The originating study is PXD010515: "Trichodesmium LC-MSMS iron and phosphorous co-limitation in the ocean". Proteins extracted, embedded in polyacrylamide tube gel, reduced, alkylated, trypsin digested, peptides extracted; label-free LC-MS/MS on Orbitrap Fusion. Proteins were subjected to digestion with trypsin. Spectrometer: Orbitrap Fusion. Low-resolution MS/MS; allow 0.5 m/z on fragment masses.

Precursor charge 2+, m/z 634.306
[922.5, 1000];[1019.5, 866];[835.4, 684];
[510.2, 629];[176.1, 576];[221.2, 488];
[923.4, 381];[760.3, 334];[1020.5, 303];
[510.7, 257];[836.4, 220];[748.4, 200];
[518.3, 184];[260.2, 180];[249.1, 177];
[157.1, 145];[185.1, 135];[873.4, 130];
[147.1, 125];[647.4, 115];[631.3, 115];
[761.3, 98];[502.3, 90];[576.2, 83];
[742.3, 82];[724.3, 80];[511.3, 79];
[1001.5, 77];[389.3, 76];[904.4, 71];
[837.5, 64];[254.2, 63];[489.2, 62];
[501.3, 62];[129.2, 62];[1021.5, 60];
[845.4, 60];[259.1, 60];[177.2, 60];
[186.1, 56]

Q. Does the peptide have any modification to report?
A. No reportable modification.

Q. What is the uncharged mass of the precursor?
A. M = (m/z − 1.00728) × 2 = 1266.597 Da.

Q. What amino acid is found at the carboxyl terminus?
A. Lysine (K)

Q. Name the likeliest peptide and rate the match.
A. FTPSSTEEEIK
Reliability: 99%

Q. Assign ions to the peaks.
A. 922.5 [y8], 1019.5 [y9], 835.4 [y7], 510.2 [y9 2+], 221.2 [a2], 923.4 [y8 isotope], 1020.5 [y9 isotope], 836.4 [y7 isotope], 748.4 [y6], 518.3 [y4], 260.2 [y2], 249.1 [b2], 147.1 [y1], 647.4 [y5], 502.3 [b5-H2O], 1001.5 [y9-H2O], 389.3 [y3], 904.4 [y8-H2O], 129.2 [y1-H2O]

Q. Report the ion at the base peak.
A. You are looking at y8 at m/z 922.5, which corresponds to the last 8 residues (SSTEEEIK), charge 1+.

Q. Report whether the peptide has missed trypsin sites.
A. Count: 0.